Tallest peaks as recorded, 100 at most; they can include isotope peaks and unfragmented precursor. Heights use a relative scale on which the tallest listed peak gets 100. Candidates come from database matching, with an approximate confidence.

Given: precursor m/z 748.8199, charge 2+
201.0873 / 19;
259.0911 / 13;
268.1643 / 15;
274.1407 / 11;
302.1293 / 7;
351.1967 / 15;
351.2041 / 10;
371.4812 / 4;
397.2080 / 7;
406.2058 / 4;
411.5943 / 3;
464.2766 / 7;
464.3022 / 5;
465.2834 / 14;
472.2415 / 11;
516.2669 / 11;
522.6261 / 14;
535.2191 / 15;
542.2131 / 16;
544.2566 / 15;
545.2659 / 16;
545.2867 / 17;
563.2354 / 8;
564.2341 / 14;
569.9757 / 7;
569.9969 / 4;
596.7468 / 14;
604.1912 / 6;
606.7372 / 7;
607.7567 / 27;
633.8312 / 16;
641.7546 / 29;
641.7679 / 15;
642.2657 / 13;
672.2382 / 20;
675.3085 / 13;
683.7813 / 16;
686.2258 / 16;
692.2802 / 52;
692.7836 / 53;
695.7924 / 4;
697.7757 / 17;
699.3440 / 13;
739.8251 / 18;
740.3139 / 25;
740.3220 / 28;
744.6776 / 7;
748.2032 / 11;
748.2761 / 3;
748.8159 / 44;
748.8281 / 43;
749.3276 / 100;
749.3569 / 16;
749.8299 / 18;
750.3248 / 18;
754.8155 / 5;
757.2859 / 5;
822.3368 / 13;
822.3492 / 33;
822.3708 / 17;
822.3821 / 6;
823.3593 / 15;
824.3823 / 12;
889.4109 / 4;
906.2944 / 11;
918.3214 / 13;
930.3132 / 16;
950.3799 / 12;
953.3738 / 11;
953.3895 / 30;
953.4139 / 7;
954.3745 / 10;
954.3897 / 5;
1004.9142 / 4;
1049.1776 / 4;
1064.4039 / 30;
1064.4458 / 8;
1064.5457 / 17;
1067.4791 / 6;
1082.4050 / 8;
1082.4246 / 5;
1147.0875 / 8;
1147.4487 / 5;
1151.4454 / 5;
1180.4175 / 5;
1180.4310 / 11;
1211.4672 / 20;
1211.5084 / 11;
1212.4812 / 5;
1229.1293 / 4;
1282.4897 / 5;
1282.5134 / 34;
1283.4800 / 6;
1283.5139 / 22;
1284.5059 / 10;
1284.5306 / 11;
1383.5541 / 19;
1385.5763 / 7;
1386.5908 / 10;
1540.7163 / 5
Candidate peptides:
1. ITAEEMY[Phospho]DIFGK | 90%
Mods: phosphorylation on Y7
Molecular formula: C64H98N13O24PS
Monoisotopic mass: 1495.6306 Da
Mass error: -3.6 ppm
Bonds covered: 8 of 11
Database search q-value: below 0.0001
Protein: Splicing factor 3B subunit 6 (SF3B6, Q9Y3B4)
Residues whose order the peaks leave open: D8-I9, F10-K12
Interpreted peaks:
mz,ion
268.16,b3-H2O
351.20,y3
397.21,b4-H2O
516.27,a5
544.26,b5
641.75,y10²⁺
675.31,b6
692.28,y11²⁺
692.78,y11²⁺+i
739.83,parent-H2O²⁺
740.31,parent-NH3²⁺
740.32,parent-H2O²⁺+i
822.35,y6
823.36,y6+i
918.32,b7
953.39,y7
954.39,y7+i
1064.40,y8-H2O
1082.42,y8
1211.47,y9
1212.48,y9+i
1282.51,y10
1283.51,y10+i
1383.55,y11

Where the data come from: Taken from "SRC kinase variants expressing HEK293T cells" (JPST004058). Derived from Homo sapiens. Recorded for this sample: strain: HEK293T; material: cell lysate; extract: TiO2 phosphopeptide enrichment. Enzyme used for proteolysis: trypsin.